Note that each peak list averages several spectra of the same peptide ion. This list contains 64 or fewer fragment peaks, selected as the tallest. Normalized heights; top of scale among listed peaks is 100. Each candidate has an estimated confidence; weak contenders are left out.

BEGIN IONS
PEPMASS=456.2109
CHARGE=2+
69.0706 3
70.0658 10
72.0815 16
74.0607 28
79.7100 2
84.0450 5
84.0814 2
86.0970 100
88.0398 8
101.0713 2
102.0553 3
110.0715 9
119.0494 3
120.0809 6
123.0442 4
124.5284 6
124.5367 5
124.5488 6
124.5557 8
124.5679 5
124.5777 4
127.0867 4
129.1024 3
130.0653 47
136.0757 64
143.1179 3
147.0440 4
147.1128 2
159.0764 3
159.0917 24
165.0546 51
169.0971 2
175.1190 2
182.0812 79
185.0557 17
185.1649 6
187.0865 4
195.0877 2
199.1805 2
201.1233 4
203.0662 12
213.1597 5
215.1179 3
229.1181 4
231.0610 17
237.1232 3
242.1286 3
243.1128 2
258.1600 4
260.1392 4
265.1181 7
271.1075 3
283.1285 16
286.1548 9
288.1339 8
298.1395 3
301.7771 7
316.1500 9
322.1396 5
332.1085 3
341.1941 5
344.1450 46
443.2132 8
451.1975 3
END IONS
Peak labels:
182.0812,y1 +Y
283.1285,y2 +T
231.0610,b2 +DD
344.1450,b3 +I
443.2132,b4 +V
265.1181,y2-H2O
451.1975,y3-H2O
88.0398,a1
203.0662,a2
316.1500,a3
185.1649,int IV-CO
201.1233,int DI-CO
213.1597,int IV
229.1181,int DI
258.1600,int VW-CO
260.1392,int WT-CO
286.1548,int VW
288.1339,int WT
72.0815,Imm-V
74.0607,Imm-T
86.0970,Imm-L/I
136.0757,Imm-Y
159.0917,Imm-W
Call: DDIVWTY (confidence 0.98)
Mods: none | Chemical formula: C43H58N8O14 | Monoisotopic mass: 910.4072 Da

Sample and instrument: The sample was sourced from Escherichia coli. Spectra were acquired by HCD fragmentation.